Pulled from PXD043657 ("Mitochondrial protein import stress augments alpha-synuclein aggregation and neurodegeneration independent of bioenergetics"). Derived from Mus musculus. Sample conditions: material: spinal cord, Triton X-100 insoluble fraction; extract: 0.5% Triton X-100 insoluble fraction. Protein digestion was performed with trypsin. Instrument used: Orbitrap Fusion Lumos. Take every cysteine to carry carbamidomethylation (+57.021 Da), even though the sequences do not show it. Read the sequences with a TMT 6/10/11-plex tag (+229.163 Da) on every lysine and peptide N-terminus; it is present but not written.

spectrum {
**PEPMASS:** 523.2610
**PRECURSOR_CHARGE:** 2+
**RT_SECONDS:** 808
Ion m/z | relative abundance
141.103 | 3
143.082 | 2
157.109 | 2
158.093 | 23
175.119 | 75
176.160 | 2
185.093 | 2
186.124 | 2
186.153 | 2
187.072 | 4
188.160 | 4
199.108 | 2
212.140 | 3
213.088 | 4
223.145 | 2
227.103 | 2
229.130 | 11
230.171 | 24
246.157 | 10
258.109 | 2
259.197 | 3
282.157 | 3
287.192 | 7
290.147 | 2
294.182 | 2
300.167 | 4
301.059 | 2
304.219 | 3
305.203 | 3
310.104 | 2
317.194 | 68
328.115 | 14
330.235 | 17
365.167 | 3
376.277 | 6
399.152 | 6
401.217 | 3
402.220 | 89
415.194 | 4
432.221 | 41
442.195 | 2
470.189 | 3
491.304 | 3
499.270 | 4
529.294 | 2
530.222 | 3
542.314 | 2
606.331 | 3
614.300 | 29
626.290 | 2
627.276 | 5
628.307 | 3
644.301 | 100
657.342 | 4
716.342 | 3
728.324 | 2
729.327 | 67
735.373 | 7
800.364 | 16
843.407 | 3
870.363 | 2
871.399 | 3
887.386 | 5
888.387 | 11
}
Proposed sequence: GDPDDAAR
ID confidence: 0.99
Runners-up: none close
Mods: only the fixed ones
Formula: C39[13C]4H69N12[15N]O17
Calculated monoisotopic mass: 1044.5039 Da
Error: +3.4 ppm
Cleavages seen: 7 of 7
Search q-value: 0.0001
Neutral mass: 1044.507 Da
Order taken from the database: none
Identified fragments: [(644.301, "y6"), (402.220, "b2"), (175.119, "y1"), (317.194, "y3"), (729.327, "b5"), (432.221, "y4"), (614.300, "b4"), (230.171, "tag ion"), (158.093, "y1-NH3"), (800.364, "b6"), (328.115, "internal-DPD"), (229.130, "y2-NH3"), (246.157, "y2"), (287.192, "b1"), (399.152, "internal-PDDA"), (627.276, "y6-NH3"), (300.167, "y3-NH3"), (415.194, "y4-NH3"), (499.270, "b3"), (187.072, "internal-DA"), (213.088, "internal-DP"), (470.189, "internal-PDDAA"), (871.399, "b7"), (259.197, "a1"), (843.407, "a7"), (530.222, "y5-NH3"), (258.109, "internal-DAA"), (157.109, "y1-H2O"), (143.082, "internal-AA"), (626.290, "y6-H2O"), (185.093, "internal-DP-CO")]